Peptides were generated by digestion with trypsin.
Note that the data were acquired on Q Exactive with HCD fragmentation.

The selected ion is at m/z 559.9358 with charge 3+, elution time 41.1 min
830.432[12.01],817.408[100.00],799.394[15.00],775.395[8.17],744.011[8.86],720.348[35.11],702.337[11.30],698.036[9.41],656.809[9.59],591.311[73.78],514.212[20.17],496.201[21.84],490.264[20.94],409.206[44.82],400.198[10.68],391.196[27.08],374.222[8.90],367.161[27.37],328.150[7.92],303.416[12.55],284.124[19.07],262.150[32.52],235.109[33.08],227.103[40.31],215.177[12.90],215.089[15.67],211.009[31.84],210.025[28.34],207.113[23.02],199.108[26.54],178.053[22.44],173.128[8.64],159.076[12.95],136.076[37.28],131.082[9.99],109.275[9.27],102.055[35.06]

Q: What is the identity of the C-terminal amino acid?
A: Arginine, written R.

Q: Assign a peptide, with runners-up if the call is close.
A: YALPEGTEPETVESR
Posterior probability: 99%

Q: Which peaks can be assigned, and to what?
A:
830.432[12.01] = unknown,817.408[100.00] = y7,799.394[15.00] = y7-H2O,775.395[8.17] = unknown,744.011[8.86] = unknown,720.348[35.11] = y6,702.337[11.30] = y6-H2O,698.036[9.41] = unknown,656.809[9.59] = y12-H2O^2,591.311[73.78] = y5,514.212[20.17] = internal PEGTE,496.201[21.84] = unknown,490.264[20.94] = y4,409.206[44.82] = y7^2,400.198[10.68] = y7-H2O^2,391.196[27.08] = y3,374.222[8.90] = unknown,367.161[27.37] = unknown,328.150[7.92] = internal TEP,303.416[12.55] = unknown,284.124[19.07] = internal PEG,262.150[32.52] = y2,235.109[33.08] = b2,227.103[40.31] = internal PE,215.177[12.90] = unknown,215.089[15.67] = unknown,211.009[31.84] = unknown,210.025[28.34] = unknown,207.113[23.02] = a2,199.108[26.54] = internal PE-CO,178.053[22.44] = unknown,173.128[8.64] = unknown,159.076[12.95] = internal GT,136.076[37.28] = Imm-Y,131.082[9.99] = internal GT-CO,109.275[9.27] = unknown,102.055[35.06] = Imm-E

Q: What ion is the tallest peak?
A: m/z 817.408 is assigned as y7, that is, the last 7 residues (PETVESR), charge 1+.

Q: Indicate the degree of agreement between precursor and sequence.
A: The error is -2.2 ppm relative to the theoretical m/z of 559.9371.

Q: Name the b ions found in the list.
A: b2.

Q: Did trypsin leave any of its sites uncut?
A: Missed cleavages: none.